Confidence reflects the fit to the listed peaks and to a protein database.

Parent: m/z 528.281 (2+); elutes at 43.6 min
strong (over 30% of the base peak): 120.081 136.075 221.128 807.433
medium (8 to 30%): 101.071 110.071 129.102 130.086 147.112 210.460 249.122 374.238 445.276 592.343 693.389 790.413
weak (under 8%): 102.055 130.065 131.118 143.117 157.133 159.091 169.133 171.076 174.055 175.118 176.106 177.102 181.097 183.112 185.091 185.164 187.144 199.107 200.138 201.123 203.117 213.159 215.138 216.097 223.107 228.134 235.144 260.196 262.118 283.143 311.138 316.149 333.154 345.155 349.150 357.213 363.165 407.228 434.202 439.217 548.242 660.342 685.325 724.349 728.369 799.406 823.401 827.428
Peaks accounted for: 120.081 = Imm-F, 129.102 = y1-H2O, 130.086 = y1-NH3, 147.112 = y1, 200.138 = int(NL-CO), 216.097 = int(NT), 221.128 = a2, 228.134 = int(NL), 249.122 = b2, 260.196 = y2, 262.118 = int(FN), 333.154 = int(FAN), 345.155 = b3-H2O, 357.213 = y3-NH3, 363.165 = b3, 374.238 = y3, 434.202 = int(NTFA), 445.276 = y4, 592.343 = y5, 693.389 = y6, 790.413 = y7-NH3, 807.433 = y7
ID: TFNTFANLK - 0.99
Formula: C49H74N12O14
Measured neutral mass: 1054.547 Da

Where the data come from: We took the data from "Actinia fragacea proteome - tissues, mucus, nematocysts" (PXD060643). The sample was prepared from Actinia fragacea. Recorded for this sample: material: nematocysts; extract: SDT buffer protein extract, trypsin digest. Cleavage enzyme: trypsin. Measurements were performed with Q Exactive HF as the instrument.